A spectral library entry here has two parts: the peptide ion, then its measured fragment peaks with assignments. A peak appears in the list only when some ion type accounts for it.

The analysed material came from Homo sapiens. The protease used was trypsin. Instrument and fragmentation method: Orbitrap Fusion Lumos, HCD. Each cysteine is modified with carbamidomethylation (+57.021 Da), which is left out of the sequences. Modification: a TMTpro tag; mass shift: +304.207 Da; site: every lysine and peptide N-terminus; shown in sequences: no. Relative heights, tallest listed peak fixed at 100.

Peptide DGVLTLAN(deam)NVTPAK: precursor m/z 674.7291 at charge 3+
201.123 3 int. VT
215.139 3 int. LT
230.077 4 int. N(deam)N
300.155 4 int. LAN(deam)
301.114 3 int. AN(deam)N
305.214 5 tag ion
310.208 25 y3++
315.166 3 int. NVT
360.732 9 y4++
401.203 4 int. TLAN(deam)
420.241 4 b1
451.319 39 y1
477.262 3 b2
522.356 17 y2
548.335 4 a3
576.331 26 b3
619.409 100 y3
689.414 35 b4
720.456 54 y4
772.451 28 b5-H2O
790.462 35 b5
819.523 3 y5
885.536 8 b6-H2O
903.546 17 b6
933.567 3 y6
974.582 12 b7
1089.609 20 b8
1203.651 10 b9
1302.721 6 b10
Match confidence: firm, 98%

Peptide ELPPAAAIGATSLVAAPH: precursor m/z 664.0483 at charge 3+
110.071 26 imm H
156.076 59 y1
235.119 100 y2-H2O
253.129 79 y2
305.214 15 tag ion
324.166 17 y3
371.226 48 int. SLVA
395.203 18 y4
434.256 16 b1
494.271 18 y5
547.340 76 b2
694.387 12 y7
812.481 28 b5
883.518 20 b6
923.492 31 y10
954.555 59 b7
Match confidence: firm, 99%